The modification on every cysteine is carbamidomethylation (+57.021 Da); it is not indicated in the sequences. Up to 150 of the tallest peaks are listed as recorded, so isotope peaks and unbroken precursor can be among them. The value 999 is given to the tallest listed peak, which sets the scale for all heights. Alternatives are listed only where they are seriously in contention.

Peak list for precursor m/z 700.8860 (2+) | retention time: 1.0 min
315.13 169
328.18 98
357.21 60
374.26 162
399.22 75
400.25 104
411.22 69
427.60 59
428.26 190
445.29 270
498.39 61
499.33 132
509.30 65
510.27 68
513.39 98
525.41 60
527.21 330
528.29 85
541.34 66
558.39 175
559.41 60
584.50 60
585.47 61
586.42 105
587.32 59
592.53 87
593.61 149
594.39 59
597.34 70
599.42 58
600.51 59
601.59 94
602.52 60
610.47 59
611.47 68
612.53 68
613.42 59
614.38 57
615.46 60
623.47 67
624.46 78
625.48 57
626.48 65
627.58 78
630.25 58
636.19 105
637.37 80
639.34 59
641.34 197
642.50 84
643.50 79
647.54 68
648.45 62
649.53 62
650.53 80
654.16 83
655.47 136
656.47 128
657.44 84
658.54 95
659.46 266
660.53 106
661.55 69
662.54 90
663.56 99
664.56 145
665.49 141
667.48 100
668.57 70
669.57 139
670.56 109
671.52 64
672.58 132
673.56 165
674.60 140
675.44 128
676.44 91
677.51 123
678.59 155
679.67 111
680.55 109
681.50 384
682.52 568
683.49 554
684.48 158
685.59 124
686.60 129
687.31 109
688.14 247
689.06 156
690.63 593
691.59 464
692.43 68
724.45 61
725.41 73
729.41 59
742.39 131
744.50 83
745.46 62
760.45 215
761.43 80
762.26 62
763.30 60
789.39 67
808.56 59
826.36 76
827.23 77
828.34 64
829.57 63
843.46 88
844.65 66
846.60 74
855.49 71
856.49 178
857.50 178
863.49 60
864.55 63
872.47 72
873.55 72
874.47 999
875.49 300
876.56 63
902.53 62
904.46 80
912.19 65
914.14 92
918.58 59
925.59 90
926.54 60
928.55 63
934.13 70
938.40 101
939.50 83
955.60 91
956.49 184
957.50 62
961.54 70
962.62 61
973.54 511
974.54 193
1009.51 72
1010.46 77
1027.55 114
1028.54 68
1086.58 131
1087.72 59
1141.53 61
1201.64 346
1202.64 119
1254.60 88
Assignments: 874.47 y8 | 973.54 y9 | 1201.64 y11 | 527.21 b5 | 875.49 y8 13C | 445.29 y4 | 659.46 y6 | 760.45 y7 | 641.34 b6 | 974.54 y9 13C | 428.26 b4 or y4-NH3 | 956.49 b9 | 857.50 y8-NH3 | 856.49 y8-H2O | 558.39 y5 | 315.13 b3 | 374.26 y3 | 499.33 a5 | 742.39 b7 | 1086.58 y10 | 1202.64 y11 13C | 1027.55 b10 | 660.53 y6 13C | 400.25 a4 | 938.40 b9-H2O | 955.60 y9-H2O | 1254.60 b12 | 843.46 b8 | 528.29 b5 13C | 642.50 b6 13C | 761.43 y7 13C | 826.36 b8-NH3 | 725.41 b7-NH3 | 1009.51 b10-H2O | 411.22 b4-NH3 | 510.27 b5-NH3 | 1028.54 b10 13C | 541.34 y5-NH3 | 509.30 b5-H2O | 928.55 a9 | 957.50 b9 13C | 724.45 b7-H2O | 1141.53 b11 | 357.21 y3-NH3 | 559.41 y5 13C | 1087.72 y10 13C
Candidate sequences:
* AQDLVNTTLANIK 0.99
PTMs: none
Elemental formula: C60H105N17O21
Error: -6.9 ppm
Intensity explained: 40%
Backbone bonds with an ion: 11 of 12
Observed mass: 1399.757 Da

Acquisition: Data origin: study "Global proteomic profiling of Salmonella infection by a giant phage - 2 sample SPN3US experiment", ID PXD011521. The peptides come from proteins digested with trypsin. Mass spectrometer: LTQ Orbitrap Velos. The fragment scans are low resolution (about ±0.5 m/z).